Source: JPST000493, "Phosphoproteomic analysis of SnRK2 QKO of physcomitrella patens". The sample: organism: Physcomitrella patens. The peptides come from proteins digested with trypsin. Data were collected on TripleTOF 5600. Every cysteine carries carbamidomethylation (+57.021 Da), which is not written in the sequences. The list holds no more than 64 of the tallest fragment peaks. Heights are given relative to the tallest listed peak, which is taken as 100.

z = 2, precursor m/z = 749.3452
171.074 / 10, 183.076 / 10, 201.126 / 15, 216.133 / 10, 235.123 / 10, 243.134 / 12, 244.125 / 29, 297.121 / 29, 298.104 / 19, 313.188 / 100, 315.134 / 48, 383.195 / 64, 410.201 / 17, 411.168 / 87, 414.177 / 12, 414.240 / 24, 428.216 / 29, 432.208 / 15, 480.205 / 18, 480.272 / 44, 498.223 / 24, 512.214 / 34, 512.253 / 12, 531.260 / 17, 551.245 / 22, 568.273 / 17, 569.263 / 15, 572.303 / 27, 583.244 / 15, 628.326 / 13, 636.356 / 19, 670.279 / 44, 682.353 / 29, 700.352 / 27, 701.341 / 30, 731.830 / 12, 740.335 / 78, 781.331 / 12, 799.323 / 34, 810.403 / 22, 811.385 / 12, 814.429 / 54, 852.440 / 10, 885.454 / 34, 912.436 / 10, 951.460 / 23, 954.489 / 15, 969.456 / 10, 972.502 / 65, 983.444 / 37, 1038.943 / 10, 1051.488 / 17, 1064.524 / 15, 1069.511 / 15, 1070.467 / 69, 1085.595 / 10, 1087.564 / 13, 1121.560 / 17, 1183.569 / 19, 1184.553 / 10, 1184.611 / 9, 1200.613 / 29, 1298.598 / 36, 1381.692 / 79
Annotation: 183.076 b2-NH3+ | 201.126 int. IS | 216.133 y2-H3PO4+ | 243.134 int. LE | 297.121 b3-H2O+ | 298.104 b3-NH3+ | 313.188 y3-H3PO4+ | 315.134 b3+ | 410.201 b4-H2O+ | 411.168 y3+ | 414.240 y4-H3PO4+ | 428.216 b4+ | 498.223 b5-NH3+ | 512.214 y4+ | 568.273 b6-H2O+ | 569.263 b6-NH3+ | 572.303 y6-H3PO4+ | 583.244 y5+ | 670.279 y6+ | 682.353 b7-NH3+ | 700.352 prec-H3PO4++ | 701.341 y7-H3PO4+ | 740.335 prec-H2O++ | 799.323 y7+ | 810.403 b8-H2O+ | 811.385 b8-NH3+ | 814.429 y8-H3PO4+ | 885.454 y9-H3PO4+ | 969.456 b10-NH3+ | 972.502 y10-H3PO4+ | 983.444 y9+ | 1069.511 b11-H2O+ | 1070.467 y10+ | 1085.595 y11-H3PO4+ | 1183.569 y11+ | 1200.613 y12-H3PO4+ | 1298.598 y12+
Peptide: QADISALESATPS(+79.97)K [99%]
Mass error: -0.1 ppm
Matched intensity: 69%
Bonds covered: 9 of 13
Neutral mass: 1496.676 Da
Stretches of unproven order: Q1-A2, A6-L7, P12-K14